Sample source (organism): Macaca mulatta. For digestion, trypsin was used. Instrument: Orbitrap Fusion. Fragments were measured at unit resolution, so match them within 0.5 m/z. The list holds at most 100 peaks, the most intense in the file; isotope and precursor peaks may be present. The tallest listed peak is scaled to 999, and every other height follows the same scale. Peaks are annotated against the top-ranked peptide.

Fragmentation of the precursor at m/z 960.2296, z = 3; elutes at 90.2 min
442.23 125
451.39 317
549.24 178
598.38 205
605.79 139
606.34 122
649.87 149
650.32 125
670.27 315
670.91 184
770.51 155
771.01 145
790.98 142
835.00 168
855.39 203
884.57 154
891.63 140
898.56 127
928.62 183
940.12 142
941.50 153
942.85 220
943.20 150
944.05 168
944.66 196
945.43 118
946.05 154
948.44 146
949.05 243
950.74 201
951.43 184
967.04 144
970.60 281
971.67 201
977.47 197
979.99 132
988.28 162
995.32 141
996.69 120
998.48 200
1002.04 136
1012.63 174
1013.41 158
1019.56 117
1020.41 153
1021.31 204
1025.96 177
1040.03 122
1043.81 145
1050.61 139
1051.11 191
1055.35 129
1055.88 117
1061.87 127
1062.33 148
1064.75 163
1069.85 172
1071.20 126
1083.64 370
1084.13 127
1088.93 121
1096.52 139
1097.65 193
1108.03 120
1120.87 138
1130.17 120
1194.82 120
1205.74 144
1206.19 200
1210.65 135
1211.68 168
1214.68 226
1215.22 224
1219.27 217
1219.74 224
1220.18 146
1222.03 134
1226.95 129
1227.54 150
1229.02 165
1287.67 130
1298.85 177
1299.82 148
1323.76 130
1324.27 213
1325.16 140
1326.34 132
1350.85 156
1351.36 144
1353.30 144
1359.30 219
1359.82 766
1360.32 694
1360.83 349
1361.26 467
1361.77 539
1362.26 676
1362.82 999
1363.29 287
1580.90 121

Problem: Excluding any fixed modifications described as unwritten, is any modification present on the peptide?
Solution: Yes (a TMTpro tag on the N-terminus, a TMTpro tag on K16 and a TMTpro tag on K17).

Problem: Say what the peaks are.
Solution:
b1: 442.23
y1: 451.39
b7^2: 549.24
b3: 598.38
b8^2: 605.79
b9^2: 670.27
y8^2: 770.51
b11^2: 790.98
b5: 855.39
y10^2: 891.63
b13^2: 898.56
b6-NH3: 951.43
y3: 970.60
y3 13C: 971.67
b15^2: 998.48
y12^2: 1012.63
y4: 1083.64
b7: 1097.65
b8: 1210.65
y5: 1211.68
b16^2: 1214.68
y16^2: 1219.27
y6: 1298.85
y6 13C: 1299.82
b11: 1580.90

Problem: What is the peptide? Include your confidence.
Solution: (+304.21)-HGVQELEIELQSQLSK(+304.21)K(+304.21) - 0.99

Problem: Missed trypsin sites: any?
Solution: missed=1; after K16.